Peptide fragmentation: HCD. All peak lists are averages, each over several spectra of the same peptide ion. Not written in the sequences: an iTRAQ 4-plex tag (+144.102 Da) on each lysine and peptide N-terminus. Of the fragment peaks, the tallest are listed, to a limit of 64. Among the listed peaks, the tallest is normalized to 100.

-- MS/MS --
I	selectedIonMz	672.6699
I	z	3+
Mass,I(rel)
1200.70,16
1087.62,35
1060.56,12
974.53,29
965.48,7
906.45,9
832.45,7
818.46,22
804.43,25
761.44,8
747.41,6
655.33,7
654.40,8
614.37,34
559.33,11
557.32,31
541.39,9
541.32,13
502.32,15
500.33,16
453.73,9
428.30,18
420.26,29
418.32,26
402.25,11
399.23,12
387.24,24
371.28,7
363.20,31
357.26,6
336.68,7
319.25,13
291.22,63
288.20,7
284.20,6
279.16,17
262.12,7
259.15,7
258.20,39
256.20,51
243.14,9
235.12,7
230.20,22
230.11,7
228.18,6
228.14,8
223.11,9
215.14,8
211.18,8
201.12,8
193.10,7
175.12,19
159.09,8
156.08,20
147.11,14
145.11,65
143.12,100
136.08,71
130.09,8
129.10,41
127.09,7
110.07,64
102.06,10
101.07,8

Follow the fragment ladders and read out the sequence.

The neutral mass calculated from the precursor m/z 672.6699 and charge 3+ is 2014.988 Da.

y series | from C-terminus | start H2O + H+ (19.018):
y1 291.22: +272.20 = K(+144.10)
y2 420.26: +129.04 = E
y3 557.32: +137.06 = H
y 906.45: +349.13 = possibly W + Y (order not shown)
Remainder from the last y ion to MH+: 1109.55 = an unresolved gap

b series | from N-terminus | start H+ (1.007):
b1 258.20: +257.19 = L/I with the terminal +144.10
b2 387.24: +129.04 = E
b3 500.33: +113.09 = L/I
b4 614.37: +114.04 = N
b5 761.44: +147.07 = F
b6 818.46: +57.02 = G

b 818.46 plus y 906.45 differs from the neutral mass plus two protons by 292.09 = possibly E + Y (order not shown)

These singly charged ions give only part of the sequence: LELNFG[292.09 Da][349.13 Da]HEK. I and L are not distinguished.

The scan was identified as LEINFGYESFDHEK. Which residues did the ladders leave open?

292.09 = YE (calculated 292.106)
349.13 = SFD (calculated 349.127)
Its calculated mass is 2014.988 Da, and the precursor gives 2014.988.

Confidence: 99%
Peak labels: y1+ 291.22; y2+ 420.26; y3+ 557.32; y3++ 279.16; y4++ 336.68; y6+ 906.45; y6++ 453.73; b1+ 258.20; b2+ 387.24; b3+ 500.33; b4+ 614.37; b5+ 761.44; b6+ 818.46; y2-H2O+ 402.25; y4-NH3+ 655.33; a1+ 230.20; imm E 102.06; imm H 110.07; imm Y 136.08; intact tag 145.11